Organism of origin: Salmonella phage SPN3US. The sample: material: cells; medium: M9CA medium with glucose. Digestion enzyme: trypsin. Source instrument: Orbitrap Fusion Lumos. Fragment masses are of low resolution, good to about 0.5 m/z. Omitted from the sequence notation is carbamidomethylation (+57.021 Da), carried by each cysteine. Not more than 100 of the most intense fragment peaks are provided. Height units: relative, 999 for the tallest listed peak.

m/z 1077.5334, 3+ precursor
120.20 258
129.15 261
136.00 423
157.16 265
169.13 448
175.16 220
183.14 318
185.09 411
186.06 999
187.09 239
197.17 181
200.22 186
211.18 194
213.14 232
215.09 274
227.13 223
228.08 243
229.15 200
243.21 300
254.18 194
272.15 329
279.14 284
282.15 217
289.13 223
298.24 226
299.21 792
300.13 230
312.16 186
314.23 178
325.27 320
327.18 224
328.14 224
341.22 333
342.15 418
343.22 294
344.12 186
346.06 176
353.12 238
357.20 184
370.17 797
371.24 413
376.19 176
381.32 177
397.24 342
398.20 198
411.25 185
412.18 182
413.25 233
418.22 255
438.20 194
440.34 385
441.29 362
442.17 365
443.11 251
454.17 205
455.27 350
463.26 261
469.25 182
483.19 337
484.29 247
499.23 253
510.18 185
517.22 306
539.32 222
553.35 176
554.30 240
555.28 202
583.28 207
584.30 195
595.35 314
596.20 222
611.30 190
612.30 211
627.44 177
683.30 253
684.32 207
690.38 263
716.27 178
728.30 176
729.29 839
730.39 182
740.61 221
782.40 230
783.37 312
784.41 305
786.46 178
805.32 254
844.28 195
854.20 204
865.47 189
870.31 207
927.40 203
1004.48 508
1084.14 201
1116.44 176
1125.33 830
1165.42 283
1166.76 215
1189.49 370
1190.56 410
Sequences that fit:
#1 GQIAIEAGLEPLADLLW(diox)NEPSHDPDVEAAK | 0.80
Measured neutral mass: 3229.578 Da
Peak labels: 186.06 is b2, 282.15 is b3-NH3, 289.13 is y3, 299.21 is b3, 353.12 is b4-NH3, 370.17 is b4, 418.22 is y4, 483.19 is b5, 499.23 is y5-H2O, 517.22 is y5, 612.30 is b6, 683.30 is b7, 729.29 is y7, 730.39 is y7 M+1, 844.28 is y8, 870.31 is y15^2+, 1125.33 is y20^2+ or b21^2+, 1165.42 is y11, 1189.49 is y21^2+